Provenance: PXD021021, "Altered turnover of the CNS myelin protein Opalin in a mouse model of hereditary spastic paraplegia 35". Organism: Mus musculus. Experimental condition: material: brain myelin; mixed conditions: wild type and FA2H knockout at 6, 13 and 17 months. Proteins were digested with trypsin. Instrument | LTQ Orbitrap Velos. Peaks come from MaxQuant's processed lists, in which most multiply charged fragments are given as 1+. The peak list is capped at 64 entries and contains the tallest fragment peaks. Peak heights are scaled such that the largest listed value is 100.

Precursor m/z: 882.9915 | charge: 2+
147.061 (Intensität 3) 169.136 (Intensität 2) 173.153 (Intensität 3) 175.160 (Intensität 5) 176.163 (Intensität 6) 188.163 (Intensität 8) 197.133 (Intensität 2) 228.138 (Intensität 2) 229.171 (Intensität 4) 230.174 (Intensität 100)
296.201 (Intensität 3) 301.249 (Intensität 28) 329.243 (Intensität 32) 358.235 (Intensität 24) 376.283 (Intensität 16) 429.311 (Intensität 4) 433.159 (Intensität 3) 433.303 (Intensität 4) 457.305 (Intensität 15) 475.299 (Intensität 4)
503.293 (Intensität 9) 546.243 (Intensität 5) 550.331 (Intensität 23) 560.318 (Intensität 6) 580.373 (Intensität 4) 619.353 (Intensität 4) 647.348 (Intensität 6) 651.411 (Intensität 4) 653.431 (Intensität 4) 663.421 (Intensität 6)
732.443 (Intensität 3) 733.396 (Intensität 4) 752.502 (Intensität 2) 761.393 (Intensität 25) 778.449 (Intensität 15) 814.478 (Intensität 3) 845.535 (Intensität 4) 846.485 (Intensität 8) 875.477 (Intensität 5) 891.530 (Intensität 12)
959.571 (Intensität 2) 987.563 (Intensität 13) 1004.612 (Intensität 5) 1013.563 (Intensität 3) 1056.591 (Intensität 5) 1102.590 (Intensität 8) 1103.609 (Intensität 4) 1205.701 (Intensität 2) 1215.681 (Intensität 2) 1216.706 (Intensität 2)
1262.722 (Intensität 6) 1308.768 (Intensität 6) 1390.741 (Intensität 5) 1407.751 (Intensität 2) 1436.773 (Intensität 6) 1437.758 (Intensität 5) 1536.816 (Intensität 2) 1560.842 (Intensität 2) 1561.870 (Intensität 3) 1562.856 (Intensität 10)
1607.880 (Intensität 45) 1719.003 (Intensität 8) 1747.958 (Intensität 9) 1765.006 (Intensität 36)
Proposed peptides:
1. [+229.1629]-VC[+71.0371]GSNLLS[+27.9949]IC[+71.0371]K[+229.1629] - 90%
Modified residues: a TMT 6/10/11-plex tag on the N-terminus, propionamide on C2, formylation on S8, propionamide on C10 and a TMT 6/10/11-plex tag on K11; Elemental formula: C70[13C]8H135N17[15N]2O22S2; Calculated mass: 1763.9680 Da; Bonds covered: 10 of 10; From protein: Myelin proteolipid protein (Plp1, P60202); Position in protein: 219-229; Residues the ladder does not order: none
Fragment ions:
ion	m/z
y1	376.283
y2	550.331
y3	663.421
y4	778.449
y5	891.530
y6	1004.612
y8	1205.701
y9	1262.722
y10	1436.773
b1	329.243
b2	503.293
b3	560.318
b4	647.348
b5	761.393
b7	987.563
b8	1102.590
b9	1215.681
a1	301.249
a2	475.299
a4	619.353
a5	733.396
a7	959.571
precursor	1765.006
int(C[+71.0371]GSN)	433.159
tag ion	230.174